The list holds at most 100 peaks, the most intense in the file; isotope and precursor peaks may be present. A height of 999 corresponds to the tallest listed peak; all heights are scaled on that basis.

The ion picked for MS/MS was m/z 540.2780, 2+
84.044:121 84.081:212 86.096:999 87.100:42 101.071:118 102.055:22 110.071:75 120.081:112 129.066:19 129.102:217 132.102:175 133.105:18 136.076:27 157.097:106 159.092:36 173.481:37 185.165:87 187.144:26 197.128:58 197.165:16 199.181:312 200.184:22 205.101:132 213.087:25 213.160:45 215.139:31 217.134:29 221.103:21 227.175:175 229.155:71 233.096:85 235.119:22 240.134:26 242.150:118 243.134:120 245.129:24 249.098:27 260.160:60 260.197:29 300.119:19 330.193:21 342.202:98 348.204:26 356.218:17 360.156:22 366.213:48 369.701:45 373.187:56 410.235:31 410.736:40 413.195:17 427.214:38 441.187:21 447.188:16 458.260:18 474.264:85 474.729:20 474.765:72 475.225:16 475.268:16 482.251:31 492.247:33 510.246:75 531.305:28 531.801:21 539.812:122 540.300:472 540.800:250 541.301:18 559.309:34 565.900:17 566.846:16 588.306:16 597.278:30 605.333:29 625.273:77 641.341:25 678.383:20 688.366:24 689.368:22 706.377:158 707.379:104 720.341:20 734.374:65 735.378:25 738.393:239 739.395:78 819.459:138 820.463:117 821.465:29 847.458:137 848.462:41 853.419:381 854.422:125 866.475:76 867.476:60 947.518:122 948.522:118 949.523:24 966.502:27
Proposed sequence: TMIEICEKL
Probability: 99%
PTMs: none | Formula: C46H82N10O15S2 | Mass error: +1.1 ppm | Matched intensity: 28% | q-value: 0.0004 | Protein: Methionine aminopeptidase 2 (METAP2, P50579)
Interpreted peaks: 132.102 = y1 | 260.197 = y2 | 492.247 = y4 | 605.333 = y5 | 734.374 = y6 | 847.458 = y7 | 233.096 = b2 | 475.225 = b4 | 588.306 = b5 | 474.729 = b8^2 | 205.101 = a2 | 356.218 = int. IEI | 84.044 = immonium E-H2O | 84.081 = immonium K-NH3 | 86.096 = immonium L/I | 102.055 = immonium E | 87.100 = immonium L/I isotope | 133.105 = y1 isotope | 735.378 = y6 isotope | 848.462 = y7 isotope
Likely also present: KLSETFLQI [z=2] - 260.160 = y2 | 458.260 = b4 | 559.309 = b5 | 706.377 = b6 | 819.459 = b7 | 947.518 = b8

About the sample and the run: Sample: Homo sapiens. No protease step here; the peptides were measured undigested. Fragmentation: HCD; instrument: Orbitrap Fusion.